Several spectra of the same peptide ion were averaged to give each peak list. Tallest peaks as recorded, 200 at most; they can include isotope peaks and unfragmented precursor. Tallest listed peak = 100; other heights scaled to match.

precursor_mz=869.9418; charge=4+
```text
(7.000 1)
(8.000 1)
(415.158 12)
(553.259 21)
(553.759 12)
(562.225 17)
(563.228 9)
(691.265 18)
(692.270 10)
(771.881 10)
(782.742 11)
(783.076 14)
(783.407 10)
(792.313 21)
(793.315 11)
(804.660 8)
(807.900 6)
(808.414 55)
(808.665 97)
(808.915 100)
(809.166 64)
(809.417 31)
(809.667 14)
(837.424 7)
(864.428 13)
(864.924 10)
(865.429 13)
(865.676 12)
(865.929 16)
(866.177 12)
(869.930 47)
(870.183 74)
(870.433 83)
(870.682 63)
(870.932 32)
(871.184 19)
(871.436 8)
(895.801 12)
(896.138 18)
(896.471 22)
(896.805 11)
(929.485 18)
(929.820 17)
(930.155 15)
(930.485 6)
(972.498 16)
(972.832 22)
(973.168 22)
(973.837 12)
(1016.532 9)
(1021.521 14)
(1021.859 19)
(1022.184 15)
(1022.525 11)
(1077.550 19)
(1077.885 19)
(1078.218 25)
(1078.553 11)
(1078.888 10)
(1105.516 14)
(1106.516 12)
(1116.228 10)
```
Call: MDPAFETPNKPPPTLLNAATWALHMGVSSNLR (90%)
Elemental formula: C155H242N42O45S2
Matched intensity: 83%
Bonds covered: 8 of 31
Order taken from the database: M1-D2, P3-A4, P8-K10, P11-L16, N17-A18, A19-R32
Fragment matches:
y14++: 771.881
y16++: 864.428
y22+++: 782.742
y25+++: 895.801
y26+++: 929.485
y27+++: 972.498
y28+++: 1021.521
y30+++: 1077.550
y30++++: 808.414
b4: 415.158
b5: 562.225
b6: 691.265
b7: 792.313
precursor-NH3++++: 865.676
precursor++++: 869.930
b5 M+1: 563.228
b6 M+1: 692.270
y22+++ M+1: 783.076
y22+++ M+2: 783.407
b7 M+1: 793.315
y30++++ M+1: 808.665
y30++++ M+2: 808.915
y30++++ M+3: 809.166
y16++ M+1: 864.924
y16++ M+2: 865.429
precursor-NH3++++ M+1: 865.929
precursor-NH3++++ M+2: 866.177
precursor++++ M+1: 870.183
precursor++++ M+2: 870.433
precursor++++ M+3: 870.682
y25+++ M+1: 896.138
y25+++ M+2: 896.471
y25+++ M+3: 896.805
y26+++ M+1: 929.820
y26+++ M+2: 930.155
y26+++ M+3: 930.485
y27+++ M+1: 972.832
y27+++ M+2: 973.168
y28+++ M+1: 1021.859
y28+++ M+2: 1022.184
y28+++ M+3: 1022.525
y30+++ M+1: 1077.885
y30+++ M+2: 1078.218
y30+++ M+3: 1078.553

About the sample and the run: The sample was taken from Zea mays. Fragmentation was carried out by CID.